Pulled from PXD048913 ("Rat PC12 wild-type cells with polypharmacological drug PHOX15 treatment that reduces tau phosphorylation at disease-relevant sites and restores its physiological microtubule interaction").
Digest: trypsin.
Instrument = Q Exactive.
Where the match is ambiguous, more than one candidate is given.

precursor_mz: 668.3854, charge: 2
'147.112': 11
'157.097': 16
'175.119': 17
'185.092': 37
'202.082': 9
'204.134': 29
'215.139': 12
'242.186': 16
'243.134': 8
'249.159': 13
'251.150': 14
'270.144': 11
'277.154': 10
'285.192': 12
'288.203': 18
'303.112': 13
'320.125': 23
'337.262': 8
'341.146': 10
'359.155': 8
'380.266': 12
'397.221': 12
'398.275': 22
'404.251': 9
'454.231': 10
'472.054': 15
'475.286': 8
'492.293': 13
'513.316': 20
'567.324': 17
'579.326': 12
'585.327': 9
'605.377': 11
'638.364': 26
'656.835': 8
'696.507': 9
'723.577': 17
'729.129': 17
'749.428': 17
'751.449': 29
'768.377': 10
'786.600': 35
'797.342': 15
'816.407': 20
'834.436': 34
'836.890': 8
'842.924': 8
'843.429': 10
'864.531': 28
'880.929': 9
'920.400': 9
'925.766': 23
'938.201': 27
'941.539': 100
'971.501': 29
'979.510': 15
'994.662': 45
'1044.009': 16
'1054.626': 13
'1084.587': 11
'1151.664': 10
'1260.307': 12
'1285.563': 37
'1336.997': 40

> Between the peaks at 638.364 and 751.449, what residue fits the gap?
The step is 113.085; leucine or isoleucine (L/I) has residue mass 113.084 and matches it.

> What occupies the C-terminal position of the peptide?
Glutamine, i.e. Q.

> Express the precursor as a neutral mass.
The value is 1334.756 Da, the product of (m/z − 1.00728) and 2.

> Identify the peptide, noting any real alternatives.
SPSSLLIAGLHLQ (confidence 99%)

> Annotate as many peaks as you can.
* 397.221 = y3
* 567.324 = y5
* 638.364 = y6
* 751.449 = y7
* 864.531 = y8
* 1151.664 = y11
* 185.092 = b2
* 359.155 = b4
* 585.327 = b6
* 243.134 = y2-NH3
* 492.293 = y4-H2O
* 341.146 = b4-H2O
* 454.231 = b5-H2O
* 157.097 = a2